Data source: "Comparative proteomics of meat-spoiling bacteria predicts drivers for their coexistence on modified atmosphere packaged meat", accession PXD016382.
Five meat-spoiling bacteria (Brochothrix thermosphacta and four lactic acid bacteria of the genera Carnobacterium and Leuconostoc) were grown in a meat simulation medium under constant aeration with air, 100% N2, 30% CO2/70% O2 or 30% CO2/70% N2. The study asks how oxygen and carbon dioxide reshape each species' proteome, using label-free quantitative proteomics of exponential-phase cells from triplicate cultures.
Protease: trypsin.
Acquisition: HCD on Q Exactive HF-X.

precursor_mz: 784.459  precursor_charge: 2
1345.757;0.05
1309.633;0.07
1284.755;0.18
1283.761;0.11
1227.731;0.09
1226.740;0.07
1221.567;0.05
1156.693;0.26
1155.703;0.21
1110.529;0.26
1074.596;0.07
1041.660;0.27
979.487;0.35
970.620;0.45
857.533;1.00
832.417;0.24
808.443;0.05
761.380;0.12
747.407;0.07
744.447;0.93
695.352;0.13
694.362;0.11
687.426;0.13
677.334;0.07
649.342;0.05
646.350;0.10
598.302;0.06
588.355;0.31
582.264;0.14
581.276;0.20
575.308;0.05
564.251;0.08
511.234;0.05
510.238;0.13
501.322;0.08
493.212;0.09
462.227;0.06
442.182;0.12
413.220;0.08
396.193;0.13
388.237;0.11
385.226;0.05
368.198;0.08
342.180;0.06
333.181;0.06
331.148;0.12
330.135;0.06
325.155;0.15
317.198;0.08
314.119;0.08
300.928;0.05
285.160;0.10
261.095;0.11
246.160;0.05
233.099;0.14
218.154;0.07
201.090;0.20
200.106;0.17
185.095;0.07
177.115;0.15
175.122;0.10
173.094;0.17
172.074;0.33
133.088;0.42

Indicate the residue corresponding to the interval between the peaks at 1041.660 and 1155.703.
Subtraction gives 114.043, which matches the residue mass of asparagine (N) (114.043).

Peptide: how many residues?
Length: 17 residues.

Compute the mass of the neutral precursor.
1566.903 Da = 2 × (m/z − 1.00728).

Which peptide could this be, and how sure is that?
GNLGANAILGVSIAAAR
Confidence: almost certain
Other possibilities: none close

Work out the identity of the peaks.
172.074: b2, 175.122: y1, 246.160: y2, 285.160: b3, 317.198: y3, 325.155: b4-NH3, 342.180: b4, 385.226: a5, 388.237: y4, 396.193: b5-NH3, 413.220: b5, 501.322: y5, 510.238: b6-NH3, 581.276: b7-NH3, 588.355: y6, 598.302: b7, 687.426: y7, 694.362: b8-NH3, 744.447: y8, 857.533: y9, 970.620: y10, 1041.660: y11, 1155.703: y12, 1226.740: y13, 1283.761: y14
Probable second peptide in the scan: EMAQMFADALEDAK/2 at m/z 785.36, with 218.154: y2, 261.095: b2, 333.181: y3, 462.227: y4, 646.350: y6, 761.380: y7, 832.417: y8, 979.487: y9, 1110.529: y10, 1309.633: y12